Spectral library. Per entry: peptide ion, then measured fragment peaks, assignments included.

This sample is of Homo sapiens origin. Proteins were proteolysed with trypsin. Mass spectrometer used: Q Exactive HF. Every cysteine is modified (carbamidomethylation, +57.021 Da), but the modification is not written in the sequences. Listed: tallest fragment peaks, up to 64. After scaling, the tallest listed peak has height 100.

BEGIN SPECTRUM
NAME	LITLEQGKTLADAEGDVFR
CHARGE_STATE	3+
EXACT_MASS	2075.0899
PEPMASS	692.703
Mass	rel. int.	Annotation
101.071	4	immonium Q
102.055	4	immonium E
110.071	15
120.081	14	immonium F
129.066	3
129.102	39
129.609	2
136.075	2
175.119	13	y1
186.123	9	int. GK
187.071	3	int. AD
187.144	39	int. IT-CO
197.128	3	int. IT-H2O
199.180	100	a2
200.103	5
215.139	30	int. IT
217.138	5
227.175	34	b2
240.096	10	int. EQ-H2O
243.134	4	int. LE
245.131	3
258.109	6	int. EQ
285.366	3
288.082	2
296.170	4
297.154	3	y5++
305.158	3	y2-NH3
310.213	11	b3-H2O
314.181	4	int. QGK
319.153	2
322.189	10	y2
328.222	14	b3
344.179	9	int. TLE
421.255	27	y3
529.262	3
536.286	3	y4
593.304	37	y5
594.298	4
657.346	4
677.304	3
689.849	4	y13++
722.348	25	y6
743.468	3
744.871	5	y14-H2O++
745.366	9	y14-NH3++
753.881	4	y14++
758.396	4
793.381	34	y7
809.385	5	y15-H2O++
818.407	4	y15++
875.431	4
895.444	3
908.410	33	y8
916.466	4	y17-H2O++
925.467	25	y17++
979.439	33	y9
984.561	3	b9
1092.537	18	y10
1093.524	3
1193.588	32	y11
1194.569	11
1378.681	9	y13
2028.929	3
END SPECTRUM
Match confidence: secure, 99%

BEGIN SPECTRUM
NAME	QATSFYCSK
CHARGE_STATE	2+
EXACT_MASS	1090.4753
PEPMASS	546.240
Mass	rel. int.	Annotation
101.072	17	a1
102.056	5
110.072	7
120.081	24	immonium F
129.066	6
129.102	86	y1-H2O
130.087	41	y1-NH3
133.043	6	immonium C(cam)
136.076	31	immonium Y
143.081	5
147.113	63	y1
154.097	35
155.082	39
167.081	21
171.076	5
172.108	23	a2
175.119	20
182.093	25	b2-H2O
183.076	12	b2-NH3
185.165	12
194.093	6
195.076	100
200.103	6	b2
207.113	14
212.103	61
216.134	5	y2-H2O
234.144	30	y2
248.160	37
280.165	58
283.143	7	b3-H2O
308.162	12
319.197	16
325.150	13
325.187	7
335.136	27
353.146	17
376.165	5	y3-H2O
394.176	44	y3
432.282	6
438.751	12
447.219	17
489.290	7
499.225	5
517.240	16	b5-H2O
528.240	15
536.792	17
537.242	20	precursor-H2O++
557.238	58	y4
560.305	13
581.325	6
641.306	12
642.293	14
659.315	13
680.303	5	b6-H2O
704.310	44	y5
754.390	8
755.380	14
766.410	18
772.391	12
791.344	30	y6
878.506	6
879.487	17
892.389	33	y7
963.466	20
END SPECTRUM
Match confidence: probable, 90%